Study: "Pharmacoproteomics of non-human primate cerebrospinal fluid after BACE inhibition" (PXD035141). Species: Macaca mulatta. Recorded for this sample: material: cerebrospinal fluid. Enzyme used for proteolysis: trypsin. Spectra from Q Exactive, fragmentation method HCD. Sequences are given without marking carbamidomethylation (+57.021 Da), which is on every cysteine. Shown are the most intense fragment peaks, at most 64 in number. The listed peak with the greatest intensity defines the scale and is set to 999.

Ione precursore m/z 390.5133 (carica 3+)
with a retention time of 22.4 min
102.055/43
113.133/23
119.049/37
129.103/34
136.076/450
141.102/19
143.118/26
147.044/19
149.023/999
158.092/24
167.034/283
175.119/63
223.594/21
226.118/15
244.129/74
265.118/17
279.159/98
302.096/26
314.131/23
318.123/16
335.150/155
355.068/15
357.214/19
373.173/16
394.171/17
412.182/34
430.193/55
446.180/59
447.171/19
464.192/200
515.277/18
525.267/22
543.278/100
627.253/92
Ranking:
1) KDEGLYECR - 0.99
PTMs: only the fixed ones | Chemical formula: C48H76N14O18S | Mass error: -0.2 ppm | Intensity explained: 48% | Backbone bonds with an ion: 7 of 8 | Neutral mass: 1168.518 Da | Residues the ladder does not order: K1-D2
Peak assignments:
mz,ion
102.06,imm(E)
136.08,imm(Y)
158.09,y1-NH3
175.12,y1
223.59,y3-H2O^2
226.12,b2-H2O
244.13,b2
302.10,internal DEG
314.13,y4^2
318.12,y2-NH3
335.15,y2
373.17,b3
412.18,b4-H2O
430.19,b4
446.18,y3-H2O
464.19,y3
525.27,b5-H2O
543.28,b5
627.25,y4